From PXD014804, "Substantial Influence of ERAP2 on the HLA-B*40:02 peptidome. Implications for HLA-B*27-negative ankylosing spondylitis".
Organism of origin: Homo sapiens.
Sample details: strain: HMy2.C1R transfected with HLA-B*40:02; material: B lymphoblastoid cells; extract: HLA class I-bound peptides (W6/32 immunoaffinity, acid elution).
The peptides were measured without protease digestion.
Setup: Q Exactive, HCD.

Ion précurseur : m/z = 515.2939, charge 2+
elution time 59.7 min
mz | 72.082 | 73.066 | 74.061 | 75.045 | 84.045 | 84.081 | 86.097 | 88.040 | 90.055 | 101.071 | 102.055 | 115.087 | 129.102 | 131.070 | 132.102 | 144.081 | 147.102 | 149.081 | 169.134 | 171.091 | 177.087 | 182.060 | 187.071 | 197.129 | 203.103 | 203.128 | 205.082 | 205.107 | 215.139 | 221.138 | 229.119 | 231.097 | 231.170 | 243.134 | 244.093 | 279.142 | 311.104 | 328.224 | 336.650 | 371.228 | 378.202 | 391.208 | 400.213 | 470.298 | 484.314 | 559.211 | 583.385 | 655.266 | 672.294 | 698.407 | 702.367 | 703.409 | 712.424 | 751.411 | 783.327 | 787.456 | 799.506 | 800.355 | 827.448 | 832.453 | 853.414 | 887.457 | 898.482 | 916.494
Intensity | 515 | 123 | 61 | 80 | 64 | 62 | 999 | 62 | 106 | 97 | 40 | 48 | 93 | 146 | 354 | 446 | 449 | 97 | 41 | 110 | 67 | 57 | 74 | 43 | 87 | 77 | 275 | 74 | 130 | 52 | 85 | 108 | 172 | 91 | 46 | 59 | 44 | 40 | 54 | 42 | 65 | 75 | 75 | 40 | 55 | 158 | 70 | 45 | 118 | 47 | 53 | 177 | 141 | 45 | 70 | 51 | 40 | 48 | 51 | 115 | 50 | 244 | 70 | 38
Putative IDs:
  IEKIVEIDA, 99%
Cleavages seen: 8 of 8 | Protein: Proteasome subunit alpha type-5 (PSMA5, P28066) | Location: 64-72 | Precursor neutral mass: 1028.573 Da
Labelled peaks:
m/z 90.055: y1
m/z 205.082: y2
m/z 787.456: y7
m/z 916.494: y8
m/z 243.134: b2
m/z 371.228: b3
m/z 484.314: b4
m/z 583.385: b5
m/z 712.424: b6
m/z 187.071: y2-H2O
m/z 898.482: y8-H2O
m/z 215.139: a2
m/z 470.298: int. EKIV
m/z 72.082: imm. V
m/z 84.045: imm. E-H2O
m/z 84.081: imm. K-NH3
m/z 86.097: imm. L/I
m/z 88.040: imm. D
m/z 102.055: imm. E